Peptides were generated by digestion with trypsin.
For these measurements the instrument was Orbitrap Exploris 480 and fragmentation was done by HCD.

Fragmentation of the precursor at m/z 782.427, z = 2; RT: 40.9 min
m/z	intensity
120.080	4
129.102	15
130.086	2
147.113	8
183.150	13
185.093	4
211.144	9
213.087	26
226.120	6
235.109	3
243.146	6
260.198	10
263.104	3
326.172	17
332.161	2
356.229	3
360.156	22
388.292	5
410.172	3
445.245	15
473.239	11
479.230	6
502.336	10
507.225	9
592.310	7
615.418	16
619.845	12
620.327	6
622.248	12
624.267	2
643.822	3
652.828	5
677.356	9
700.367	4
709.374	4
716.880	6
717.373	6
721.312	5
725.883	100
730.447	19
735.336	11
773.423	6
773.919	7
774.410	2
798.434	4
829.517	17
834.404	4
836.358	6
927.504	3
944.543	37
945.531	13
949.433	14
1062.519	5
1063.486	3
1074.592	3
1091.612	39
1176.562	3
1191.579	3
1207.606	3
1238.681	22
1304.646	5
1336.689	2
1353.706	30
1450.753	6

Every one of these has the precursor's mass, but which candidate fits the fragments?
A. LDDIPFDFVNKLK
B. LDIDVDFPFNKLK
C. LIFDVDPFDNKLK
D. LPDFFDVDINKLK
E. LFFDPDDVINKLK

Best fit: D
Matched b and y ion counts: 11 for A, 11 for B, 11 for C, 26 for D and 16 for E.

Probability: 0.99
Assigned peaks:
- y12++, 725.883
- y9, 1091.612
- y8, 944.543
- y11, 1353.706
- int(PD), 213.087
- y10, 1238.681
- int(PDF), 360.156
- y6, 730.447
- y7, 829.517
- b3, 326.172
- y5, 615.418
- y1-H2O, 129.102
- a4, 445.245
- b8, 949.433
- a2, 183.150
- int(PDFFD), 622.248
- y10++, 619.845
- b4, 473.239
- b6, 735.336
- y2, 260.198
- y4, 502.336
- int(PDFF), 507.225
- b2, 211.144
- y11++, 677.356
- y1, 147.113
- precursor-NH3++, 773.919
- y12-H2O++, 716.880
- y12, 1450.753
- y12-NH3++, 717.373
- precursor-H2O++, 773.423
- int(NK), 243.146
- b11++, 652.828
- b11, 1304.646
- y3, 388.292
- b9, 1062.519
- imm. F, 120.080
- b12++, 709.374
- int(PD-CO), 185.093
- b7, 834.404
- b12-H2O++, 700.367
- y9-NH3, 1074.592
- int(INK), 356.229
- int(DF-CO), 235.109
- int(DFF), 410.172
- b11-H2O++, 643.822
- int(DF), 263.104
- b10, 1176.562
- y1-NH3, 130.086
- y11-NH3, 1336.689